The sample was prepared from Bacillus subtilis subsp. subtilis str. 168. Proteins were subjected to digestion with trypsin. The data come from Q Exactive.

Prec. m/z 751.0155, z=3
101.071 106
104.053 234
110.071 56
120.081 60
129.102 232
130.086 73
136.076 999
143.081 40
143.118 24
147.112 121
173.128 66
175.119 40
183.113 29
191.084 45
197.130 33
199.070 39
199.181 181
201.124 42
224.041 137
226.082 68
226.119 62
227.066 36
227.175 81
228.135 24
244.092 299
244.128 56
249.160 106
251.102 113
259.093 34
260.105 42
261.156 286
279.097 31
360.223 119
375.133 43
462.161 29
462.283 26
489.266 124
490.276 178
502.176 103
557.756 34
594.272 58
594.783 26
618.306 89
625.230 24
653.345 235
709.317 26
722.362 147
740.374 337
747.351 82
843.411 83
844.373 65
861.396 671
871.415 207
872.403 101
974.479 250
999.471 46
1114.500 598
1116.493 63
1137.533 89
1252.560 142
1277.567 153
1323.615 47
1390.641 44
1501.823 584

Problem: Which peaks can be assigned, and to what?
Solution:
  101.071 Q immonium
  104.053 M immonium
  129.102 y1-H2O
  130.086 y1-NH3
  136.076 Y immonium
  147.112 y1
  228.135 int. IN
  244.092 int. QD
  244.128 y2-NH3
  251.102 int. YS
  259.093 int. EE
  260.105 int. MQ
  261.156 y2
  279.097 int. DY
  360.223 y3
  375.133 int. MQD
  462.283 a4
  489.266 y4
  490.276 b4
  502.176 int. NEEE
  557.756 b9^2+
  618.306 y5
  653.345 b5
  722.362 b6-H2O
  740.374 b6
  747.351 y6
  844.373 y7-NH3
  861.396 y7
  871.415 b7
  974.479 y8
  999.471 b8
  1114.500 b9
  1137.533 y9
  1252.560 y10
  1277.567 b10
  1390.641 b11

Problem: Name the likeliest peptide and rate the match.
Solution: YRAVYSMQDYINEEEVNK
How sure: 0.99
Next best: none

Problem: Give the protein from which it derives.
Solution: SPbeta prophage-derived uncharacterized protein YopR (yopR, O34558), residues 295 to 312.

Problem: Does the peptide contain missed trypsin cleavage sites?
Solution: The missed-cleavage count is 1, with no cut after R2.

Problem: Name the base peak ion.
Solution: The identity of the m/z 136.076 peak is Y immonium: the immonium ion of tyrosine.

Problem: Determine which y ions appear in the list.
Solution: y1, y2, y3, y4, y5, y6, y7, y8, y9 and y10.